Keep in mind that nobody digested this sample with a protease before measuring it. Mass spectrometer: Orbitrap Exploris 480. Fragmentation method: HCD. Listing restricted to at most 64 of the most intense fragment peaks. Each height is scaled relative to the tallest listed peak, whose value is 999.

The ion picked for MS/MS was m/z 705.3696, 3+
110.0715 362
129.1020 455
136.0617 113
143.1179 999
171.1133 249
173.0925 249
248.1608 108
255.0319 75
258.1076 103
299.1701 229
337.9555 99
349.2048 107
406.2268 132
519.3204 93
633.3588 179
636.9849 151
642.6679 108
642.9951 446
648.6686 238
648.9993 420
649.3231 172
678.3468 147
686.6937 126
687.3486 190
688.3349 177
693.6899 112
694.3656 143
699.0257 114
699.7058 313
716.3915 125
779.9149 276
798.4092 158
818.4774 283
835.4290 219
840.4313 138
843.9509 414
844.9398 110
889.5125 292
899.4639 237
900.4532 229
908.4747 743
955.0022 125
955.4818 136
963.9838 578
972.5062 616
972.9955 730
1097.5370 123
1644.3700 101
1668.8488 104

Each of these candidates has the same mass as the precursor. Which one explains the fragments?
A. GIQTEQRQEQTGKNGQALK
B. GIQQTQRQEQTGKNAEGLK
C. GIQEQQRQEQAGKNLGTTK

The answer is GIQEQQRQEQAGKNLGTTK, option C. The b and y ion matches total 4 for A, 6 for B and 16 for C.

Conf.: 99%
Peak annotations:
248.1608 y2
349.2048 y3
406.2268 y4
519.3204 y5
633.3588 y6
818.4774 y8
889.5125 y9
779.9149 y14++
843.9509 y15++
908.4747 y16++
972.5062 y17++
648.6686 y17+++
171.1133 b2
299.1701 b3
840.4313 b7
1097.5370 b9
798.4092 b14++
129.1020 y1-H2O
1668.8488 y15-H2O
835.4290 y15-NH3++
899.4639 y16-H2O++
963.9838 y17-NH3++
143.1179 a2
699.7058 precursor-NH3+++
258.1076 int(QE)
648.9993 y17+++ 13C